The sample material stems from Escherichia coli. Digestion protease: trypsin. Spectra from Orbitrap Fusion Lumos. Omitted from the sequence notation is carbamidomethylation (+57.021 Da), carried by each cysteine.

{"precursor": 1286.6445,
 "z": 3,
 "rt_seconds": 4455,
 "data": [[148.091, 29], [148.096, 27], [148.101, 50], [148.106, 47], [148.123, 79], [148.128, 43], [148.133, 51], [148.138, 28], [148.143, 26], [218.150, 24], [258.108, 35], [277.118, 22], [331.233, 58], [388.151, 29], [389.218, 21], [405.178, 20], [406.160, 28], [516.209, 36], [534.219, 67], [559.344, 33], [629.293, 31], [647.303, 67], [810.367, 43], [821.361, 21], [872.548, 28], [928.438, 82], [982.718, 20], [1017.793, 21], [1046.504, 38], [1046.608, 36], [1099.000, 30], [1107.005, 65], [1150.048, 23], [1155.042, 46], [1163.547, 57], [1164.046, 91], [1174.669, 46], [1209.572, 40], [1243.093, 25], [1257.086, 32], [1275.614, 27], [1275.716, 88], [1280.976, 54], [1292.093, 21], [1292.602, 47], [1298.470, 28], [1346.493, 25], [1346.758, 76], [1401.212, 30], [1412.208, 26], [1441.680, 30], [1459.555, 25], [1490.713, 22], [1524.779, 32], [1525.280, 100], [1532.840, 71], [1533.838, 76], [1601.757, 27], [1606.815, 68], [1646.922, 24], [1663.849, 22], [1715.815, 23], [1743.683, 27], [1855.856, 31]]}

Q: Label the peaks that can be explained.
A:
y2 218.150
y3 331.233
y5 559.344
y8 872.548
y10 1046.608
y11 1174.669
y12 1275.716
y13 1346.758
y14 1532.840
y25^2 1412.208
y27^2 1524.779
b2 277.118
b3 406.160
b4 534.219
b5 647.303
b6 810.367
b15 1855.856
b15^2 928.438
b18^2 1107.005
b19^2 1163.547
b3-H2O 388.151
b4-H2O 516.209
b5-H2O 629.293
b19-NH3^2 1155.042
parent-NH3^3 1280.976
int EQ 258.108
int YPK 389.218
int FEQ 405.178
b19^2+i 1164.046
y27^2+i 1525.280
y14+i 1533.838

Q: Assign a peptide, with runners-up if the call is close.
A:
1. EFEQIYPKPGWVEHDPMEIWATQSSTLVEVLAK (99%)